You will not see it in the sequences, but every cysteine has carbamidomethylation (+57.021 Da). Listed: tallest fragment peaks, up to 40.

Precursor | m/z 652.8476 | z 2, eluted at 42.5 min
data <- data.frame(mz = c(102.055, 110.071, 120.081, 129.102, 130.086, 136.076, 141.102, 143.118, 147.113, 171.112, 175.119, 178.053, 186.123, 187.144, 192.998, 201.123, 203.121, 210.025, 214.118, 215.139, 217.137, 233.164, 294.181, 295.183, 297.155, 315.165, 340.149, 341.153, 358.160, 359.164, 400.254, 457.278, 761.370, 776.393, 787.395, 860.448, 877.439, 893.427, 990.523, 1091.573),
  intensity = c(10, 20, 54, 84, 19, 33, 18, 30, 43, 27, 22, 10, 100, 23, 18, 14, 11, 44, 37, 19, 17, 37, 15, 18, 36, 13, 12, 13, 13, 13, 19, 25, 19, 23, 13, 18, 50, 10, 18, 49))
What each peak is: a2 at 186.123 | y1-H2O at 129.102 | y9 at 877.439 | y11 at 1091.573 | y1 at 147.113 | b2 at 214.118 | b3-H2O at 297.155 | y5 at 457.278 | internal TI-CO at 187.144 | y8 at 776.393 | y4 at 400.254 | internal TI at 215.139 | y1-NH3 at 130.086 | y10 at 990.523 | internal VT at 201.123 | b3 at 315.165
Candidates, best first:
1. NVTITSTMGPGVK	99%
Elemental formula: C55H97N15O19S; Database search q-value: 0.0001; Observed mass: 1303.681 Da; Stretches of unproven order: N1-V2, S6-M8, P10-V12

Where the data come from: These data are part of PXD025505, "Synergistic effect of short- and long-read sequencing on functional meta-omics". Proteins co-extracted from frozen feces (Qiagen AllPrep, APP buffer precipitation); 1 µg run into one SDS gel band, in-gel reduction, alkylation and trypsin digestion; nanoLC-MS/MS with a 120 min gradient on a Q Exactive HF, data-dependent top-10. Sample conditions: organism: human gut metagenome; material: feces; clinical group: healthy; extract: protein fraction from sequential DNA/RNA/protein extraction, in-gel tryptic digest. Proteolytic enzyme: trypsin. MS instrument: Q Exactive HF.